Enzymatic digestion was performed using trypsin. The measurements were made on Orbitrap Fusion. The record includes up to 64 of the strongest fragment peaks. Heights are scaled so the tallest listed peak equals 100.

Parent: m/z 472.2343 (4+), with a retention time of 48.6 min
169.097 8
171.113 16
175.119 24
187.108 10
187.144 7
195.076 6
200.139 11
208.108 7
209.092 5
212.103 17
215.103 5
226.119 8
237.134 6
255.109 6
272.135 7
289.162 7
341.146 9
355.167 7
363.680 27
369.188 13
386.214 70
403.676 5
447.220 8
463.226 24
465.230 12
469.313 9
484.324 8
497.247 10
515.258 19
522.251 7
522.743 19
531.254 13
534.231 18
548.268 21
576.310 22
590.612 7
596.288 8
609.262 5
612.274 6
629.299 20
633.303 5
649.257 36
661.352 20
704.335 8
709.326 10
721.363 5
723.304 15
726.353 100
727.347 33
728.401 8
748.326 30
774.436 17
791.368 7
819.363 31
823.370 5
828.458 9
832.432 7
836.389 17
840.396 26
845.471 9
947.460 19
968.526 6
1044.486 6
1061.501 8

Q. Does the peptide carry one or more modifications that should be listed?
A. None.

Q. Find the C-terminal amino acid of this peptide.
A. Arginine, R.

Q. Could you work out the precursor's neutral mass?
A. 1884.908 Da, which is the difference m/z − 1.00728 multiplied by 4.

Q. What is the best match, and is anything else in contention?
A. VDDRFDVAKNPNEPNR (98%)

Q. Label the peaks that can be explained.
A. 171.113 internal VA, 175.119 y1, 187.108 a2, 200.139 internal AK, 212.103 internal NP, 215.103 b2, 272.135 y2-NH3, 289.162 y2, 341.146 internal PNE, 355.167 y6-NH3++, 363.680 y6++, 369.188 y3-NH3, 386.214 y3, 497.247 y4-H2O, 515.258 y4, 534.231 internal DDRF, 596.288 y15+++, 612.274 y5-NH3, 629.299 y5, 633.303 b5, 709.326 y6-NH3, 726.353 y6, 748.326 b6, 823.370 y7-NH3, 840.396 y7

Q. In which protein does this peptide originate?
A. Twin-arginine translocation pathway signal sequence domain protein (SPO1860, Q5LSA8, Ruegeria pomeroyi), residues 285 to 300.

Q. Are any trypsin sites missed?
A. 2 found, after R4 and K9.

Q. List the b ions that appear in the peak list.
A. b2, b5 and b6.